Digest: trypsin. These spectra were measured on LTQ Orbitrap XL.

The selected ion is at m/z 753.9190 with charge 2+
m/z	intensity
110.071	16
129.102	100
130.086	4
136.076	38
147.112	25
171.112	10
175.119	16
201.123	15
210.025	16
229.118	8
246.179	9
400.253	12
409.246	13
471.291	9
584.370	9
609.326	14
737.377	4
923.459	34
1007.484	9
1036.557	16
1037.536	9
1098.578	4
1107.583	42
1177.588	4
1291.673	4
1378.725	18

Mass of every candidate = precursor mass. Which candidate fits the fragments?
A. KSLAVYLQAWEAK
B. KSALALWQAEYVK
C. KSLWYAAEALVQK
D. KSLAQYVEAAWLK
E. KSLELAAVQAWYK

Chosen: B (KSALALWQAEYVK).

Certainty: 0.99
Fragment assignments:
  129.102 y1-H2O
  1107.583 y9
  136.076 imm Y
  923.459 y7
  147.112 y1
  1378.725 y12
  1036.557 y8
  609.326 y5
  409.246 y3
  400.253 b4
  584.370 b6
  471.291 b5
  246.179 y2
  130.086 y1-NH3
  1098.578 b10
  737.377 y6